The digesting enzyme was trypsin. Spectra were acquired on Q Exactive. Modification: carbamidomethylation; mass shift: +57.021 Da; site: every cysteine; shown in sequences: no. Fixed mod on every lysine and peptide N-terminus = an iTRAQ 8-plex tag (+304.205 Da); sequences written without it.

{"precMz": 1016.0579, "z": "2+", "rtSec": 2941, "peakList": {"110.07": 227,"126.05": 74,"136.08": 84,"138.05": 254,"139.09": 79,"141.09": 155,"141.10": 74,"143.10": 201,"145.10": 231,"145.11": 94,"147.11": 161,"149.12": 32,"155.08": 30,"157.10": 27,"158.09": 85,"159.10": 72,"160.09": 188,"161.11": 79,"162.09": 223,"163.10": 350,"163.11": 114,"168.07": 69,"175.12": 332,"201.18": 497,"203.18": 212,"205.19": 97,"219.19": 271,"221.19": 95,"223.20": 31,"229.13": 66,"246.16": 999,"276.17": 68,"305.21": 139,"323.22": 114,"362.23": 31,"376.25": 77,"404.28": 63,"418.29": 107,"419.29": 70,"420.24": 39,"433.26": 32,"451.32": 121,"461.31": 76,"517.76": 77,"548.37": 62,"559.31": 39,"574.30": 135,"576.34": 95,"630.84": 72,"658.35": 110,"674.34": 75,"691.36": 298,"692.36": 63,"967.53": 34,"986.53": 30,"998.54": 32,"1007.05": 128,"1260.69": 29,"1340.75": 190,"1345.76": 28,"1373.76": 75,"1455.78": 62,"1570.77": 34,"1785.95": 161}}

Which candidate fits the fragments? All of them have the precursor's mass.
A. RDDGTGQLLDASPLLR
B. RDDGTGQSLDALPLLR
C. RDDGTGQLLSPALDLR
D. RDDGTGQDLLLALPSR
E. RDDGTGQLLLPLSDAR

Option E. For the b and y ions, the match counts are 9 for A, 6 for B, 9 for C, 6 for D and 13 for E.

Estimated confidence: confident, 99%
Fragment matches: 158.09 y1-NH3 | 175.12 y1 | 229.13 y2-NH3 | 246.16 y2 | 305.21 tag ion | 461.31 b1 | 559.31 b2-NH3 | 574.30 b8++ | 576.34 b2 | 630.84 b9++ | 658.35 y6 | 674.34 b3-NH3 | 691.36 b3 | 1007.05 precursor-H2O++ | 1260.69 b9 | 1340.75 y13 | 1373.76 b10 | 1455.78 y14 | 1785.95 b14